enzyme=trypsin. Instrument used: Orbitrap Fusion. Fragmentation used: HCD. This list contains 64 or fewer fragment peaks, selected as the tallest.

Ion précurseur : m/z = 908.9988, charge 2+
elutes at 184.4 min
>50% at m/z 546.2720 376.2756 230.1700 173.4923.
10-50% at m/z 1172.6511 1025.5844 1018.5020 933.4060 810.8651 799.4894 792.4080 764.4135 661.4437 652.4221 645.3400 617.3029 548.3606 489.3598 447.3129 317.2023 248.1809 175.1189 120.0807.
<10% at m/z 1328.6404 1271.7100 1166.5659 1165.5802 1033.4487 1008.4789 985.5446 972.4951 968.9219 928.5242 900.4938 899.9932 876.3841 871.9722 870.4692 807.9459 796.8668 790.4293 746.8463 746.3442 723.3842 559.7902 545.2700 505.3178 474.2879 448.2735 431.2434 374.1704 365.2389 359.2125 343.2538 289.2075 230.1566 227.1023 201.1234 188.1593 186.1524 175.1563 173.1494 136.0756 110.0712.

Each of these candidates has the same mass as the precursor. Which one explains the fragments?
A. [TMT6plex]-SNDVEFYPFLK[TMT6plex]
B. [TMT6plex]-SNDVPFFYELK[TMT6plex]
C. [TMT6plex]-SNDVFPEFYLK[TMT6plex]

Best fit: C

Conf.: confident, 99%
Explained peaks: Imm-F at 120.0807, Imm-Y at 136.0756, int(PE) at 227.1023, whole tag at 230.1700, a1 at 289.2075, b1 at 317.2023, int(FPE) at 374.1704, y1 at 376.2756, b2 at 431.2434, y2 at 489.3598, b3 at 546.2720, b4 at 645.3400, y3 at 652.4221, a5 at 764.4135, b5 at 792.4080, y4 at 799.4894, precursor-H2O++ at 899.9932, precursor-H2O++ 13C at 900.4938, y5 at 928.5242, b7 at 1018.5020, y6 at 1025.5844, b8 at 1165.5802, y7 at 1172.6511, b9 at 1328.6404